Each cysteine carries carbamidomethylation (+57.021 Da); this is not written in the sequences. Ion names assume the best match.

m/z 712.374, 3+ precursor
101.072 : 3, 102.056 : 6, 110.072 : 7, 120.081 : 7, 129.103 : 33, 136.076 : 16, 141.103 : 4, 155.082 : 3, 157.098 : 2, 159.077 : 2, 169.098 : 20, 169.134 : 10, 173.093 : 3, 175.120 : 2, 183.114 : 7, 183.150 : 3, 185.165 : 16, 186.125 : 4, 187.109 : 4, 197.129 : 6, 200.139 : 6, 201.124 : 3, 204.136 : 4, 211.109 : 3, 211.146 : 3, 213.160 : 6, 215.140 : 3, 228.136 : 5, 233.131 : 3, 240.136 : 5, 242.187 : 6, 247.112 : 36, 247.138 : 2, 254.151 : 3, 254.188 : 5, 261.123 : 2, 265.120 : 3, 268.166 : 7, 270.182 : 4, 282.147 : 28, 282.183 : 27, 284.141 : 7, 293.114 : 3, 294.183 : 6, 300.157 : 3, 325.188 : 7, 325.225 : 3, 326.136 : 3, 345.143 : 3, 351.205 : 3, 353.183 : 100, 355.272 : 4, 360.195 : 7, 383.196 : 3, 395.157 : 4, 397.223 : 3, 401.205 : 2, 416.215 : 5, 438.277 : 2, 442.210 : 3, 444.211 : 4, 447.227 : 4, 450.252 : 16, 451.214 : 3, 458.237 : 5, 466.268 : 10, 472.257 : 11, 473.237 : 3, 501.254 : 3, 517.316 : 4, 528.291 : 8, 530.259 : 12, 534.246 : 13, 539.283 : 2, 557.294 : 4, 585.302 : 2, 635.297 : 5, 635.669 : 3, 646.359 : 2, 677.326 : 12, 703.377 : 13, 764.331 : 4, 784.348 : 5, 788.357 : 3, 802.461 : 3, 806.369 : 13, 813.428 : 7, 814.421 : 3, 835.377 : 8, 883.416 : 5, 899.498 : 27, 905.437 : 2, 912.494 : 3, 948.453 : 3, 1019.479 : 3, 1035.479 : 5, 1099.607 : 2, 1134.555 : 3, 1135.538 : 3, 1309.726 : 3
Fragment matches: 204.136 [y(2) +GK]; 416.215 [y(4) +PD]; 473.237 [y(5) +G]; 530.259 [y(6) +G]; 677.326 [y(7) +F]; 806.369 [y(8) +E]; 905.437 [y(9) +V]; 1019.479 [y(10) +N]; 242.187 [b(2) +IK]; 355.272 [b(3) +L]; 129.103 [y(1)-H2O]; 186.125 [y(2)-H2O]; 187.109 [y(2)-NH3]; 788.357 [y(8)-H2O]; 169.134 [b(3)-H2O^2]; 1099.607 [b(10)-NH3]; 102.056 [immonium E]; 120.081 [immonium F]; 136.076 [immonium Y]
Candidate: IKLPGLYETTNVEFGGPDGK 90%
Mods: none; Chemical formula: C97H151N23O31; Bonds covered: 10 of 19; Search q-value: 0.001; Protein: SMP-30/Gluconolactonase/LRE-like region domain-containing protein (MARPO_0040s0001, A0A2R6WNE1); Protein's organism: Marchantia polymorpha; Neutral mass: 2134.100 Da; Order not fixed by the main ion series: I1-K2, P4-T10, P17-D18, G19-K20

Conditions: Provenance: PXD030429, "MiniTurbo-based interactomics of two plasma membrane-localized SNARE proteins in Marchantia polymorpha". This sample is of Marchantia polymorpha origin. Protease: trypsin. Fragmentation by HCD; spectra measured on Q Exactive.